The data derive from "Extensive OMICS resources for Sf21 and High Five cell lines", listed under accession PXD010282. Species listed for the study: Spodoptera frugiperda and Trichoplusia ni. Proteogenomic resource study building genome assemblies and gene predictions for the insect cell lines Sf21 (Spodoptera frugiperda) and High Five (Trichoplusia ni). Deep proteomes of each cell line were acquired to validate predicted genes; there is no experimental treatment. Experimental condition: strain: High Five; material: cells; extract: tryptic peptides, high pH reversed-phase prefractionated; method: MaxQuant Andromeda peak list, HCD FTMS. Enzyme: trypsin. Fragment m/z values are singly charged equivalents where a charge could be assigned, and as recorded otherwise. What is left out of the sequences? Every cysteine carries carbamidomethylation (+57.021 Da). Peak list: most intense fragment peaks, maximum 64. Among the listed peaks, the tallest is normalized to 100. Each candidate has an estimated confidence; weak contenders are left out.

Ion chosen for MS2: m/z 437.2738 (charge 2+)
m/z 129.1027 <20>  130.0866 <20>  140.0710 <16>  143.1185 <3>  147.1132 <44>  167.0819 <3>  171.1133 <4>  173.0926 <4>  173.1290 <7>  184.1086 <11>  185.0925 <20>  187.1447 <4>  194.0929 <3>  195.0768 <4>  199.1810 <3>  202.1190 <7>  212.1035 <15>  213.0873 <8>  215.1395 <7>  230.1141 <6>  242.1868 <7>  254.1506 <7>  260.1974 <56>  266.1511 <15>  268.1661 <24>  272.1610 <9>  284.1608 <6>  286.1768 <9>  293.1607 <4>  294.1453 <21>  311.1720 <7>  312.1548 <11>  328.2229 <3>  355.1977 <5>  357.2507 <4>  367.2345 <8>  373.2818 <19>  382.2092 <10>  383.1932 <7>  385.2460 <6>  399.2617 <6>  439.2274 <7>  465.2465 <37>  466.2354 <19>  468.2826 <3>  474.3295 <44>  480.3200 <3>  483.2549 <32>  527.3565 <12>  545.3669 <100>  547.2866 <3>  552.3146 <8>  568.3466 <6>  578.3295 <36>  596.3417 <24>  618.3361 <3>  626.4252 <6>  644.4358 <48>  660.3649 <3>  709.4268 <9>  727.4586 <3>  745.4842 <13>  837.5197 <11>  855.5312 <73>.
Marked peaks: y1-18 (129.10), y1-17 (130.09), VA-28 internal (143.12), y1 (147.11), VA internal (171.11), AT internal (173.09), TI-28 internal (187.14), a2 (202.12), b2-18 (212.10), b2-17 (213.09), TI internal (215.14), b2 (230.11), y2-18 (242.19), TVA-18 internal (254.15), y2 (260.20), ATI-18 internal (268.17), TVA internal (272.16), ATI internal (286.18), b3-18 (311.17), b3-17 (312.15), TIL internal (328.22), y3 (373.28), b4-18 (382.21), b4-17 (383.19), VATI internal (385.25), ATIL internal (399.26), y4 (474.33), b5-18 (483.25), y5-18 (527.36), y5 (545.37), b6-18 (596.34), y6-18 (626.43), y6 (644.44), b7-18 (709.43), y7 (745.48)
Leading candidate: QTVATILK [firm]
Formula: C39H72N10O12; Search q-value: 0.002